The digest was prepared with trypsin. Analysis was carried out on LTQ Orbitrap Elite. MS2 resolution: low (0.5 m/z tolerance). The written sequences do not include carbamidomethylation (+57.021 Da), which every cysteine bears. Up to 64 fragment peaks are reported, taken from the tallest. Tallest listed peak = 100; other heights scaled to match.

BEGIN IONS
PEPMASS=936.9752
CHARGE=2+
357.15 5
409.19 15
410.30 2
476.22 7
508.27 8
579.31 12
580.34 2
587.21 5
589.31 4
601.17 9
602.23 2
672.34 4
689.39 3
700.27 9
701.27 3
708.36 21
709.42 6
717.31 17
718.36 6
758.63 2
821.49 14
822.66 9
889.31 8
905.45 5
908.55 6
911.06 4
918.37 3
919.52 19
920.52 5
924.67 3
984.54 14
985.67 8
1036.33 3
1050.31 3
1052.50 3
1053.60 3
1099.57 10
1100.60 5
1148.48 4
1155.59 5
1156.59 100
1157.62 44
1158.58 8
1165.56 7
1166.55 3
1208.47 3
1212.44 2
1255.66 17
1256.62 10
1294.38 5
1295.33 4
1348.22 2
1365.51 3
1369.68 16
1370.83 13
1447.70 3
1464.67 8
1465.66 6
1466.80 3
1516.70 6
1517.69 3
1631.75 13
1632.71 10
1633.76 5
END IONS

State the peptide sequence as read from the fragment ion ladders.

The precursor's neutral mass is 1871.936 Da, given m/z 936.9752 and charge 2+.

Start at 19.018 (water plus a proton) and follow the y series from the C-terminus:
y? 409.19: +390.17 = an unresolved gap
y? 508.27: +99.08 = V
y? 579.31: +71.04 = A
y? 708.36: +129.05 = E
y? 821.49: +113.13 = L/I
y? 984.54: +163.05 = Y
y? 1099.57: +115.03 = D
y? 1156.59: +57.02 = G
y? 1255.66: +99.07 = V
y? 1369.68: +114.02 = N
y? 1516.70: +147.02 = F
y? 1631.75: +115.05 = D
Subtracting the last y ion from MH+: 241.19 = a gap that could be K/Q + L/I

b series | from N-terminus | start H+ (1.007):
b? 357.15: +356.14 = an unresolved gap
b? 717.31: +360.16 = an unresolved gap
b? 889.31: +172.00 = a gap that could be A + T, or D + G
b? 1052.50: +163.19 = Y
b? 1165.56: +113.06 = L/I
b? 1365.51: +199.95 = a gap that could be A + E, or L/I + S, or T + V
b? 1464.67: +99.16 = V
Last b ion to MH+ minus water: 390.26 = an unresolved gap

That gives [gap 241.19]DFNVGDYLEAV[gap 390.17]; these steps do not settle the rest. I and L are not distinguished.

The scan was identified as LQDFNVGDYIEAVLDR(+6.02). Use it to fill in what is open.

241.19 = LQ (calculated 241.143)
390.17 = LDR(+6.02) (calculated 390.232)
Its calculated mass is 1871.936 Da, and the precursor gives 1871.936.

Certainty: confident
Marked peaks: [(357.15, "b3"), (409.19, "y3"), (410.30, "y3 13C"), (476.22, "a4"), (508.27, "y4"), (579.31, "y5"), (580.34, "y5 13C"), (601.17, "b5-NH3"), (602.23, "b5-NH3 13C"), (689.39, "a6"), (700.27, "b6-NH3"), (701.27, "b6-NH3 13C"), (708.36, "y6"), (709.42, "y6 13C"), (717.31, "b6"), (718.36, "b6 13C"), (821.49, "y7"), (822.66, "y7 13C"), (889.31, "b8"), (984.54, "y8"), (985.67, "y8 13C"), (1052.50, "b9"), (1099.57, "y9"), (1100.60, "y9 13C"), (1148.48, "b10-NH3"), (1156.59, "y10"), (1157.62, "y10 13C"), (1165.56, "b10"), (1166.55, "b10 13C"), (1255.66, "y11"), (1256.62, "y11 13C"), (1365.51, "b12"), (1369.68, "y12"), (1370.83, "y12 13C"), (1447.70, "b13-NH3"), (1464.67, "b13"), (1465.66, "b13 13C"), (1516.70, "y13"), (1517.69, "y13 13C"), (1631.75, "y14"), (1632.71, "y14 13C")]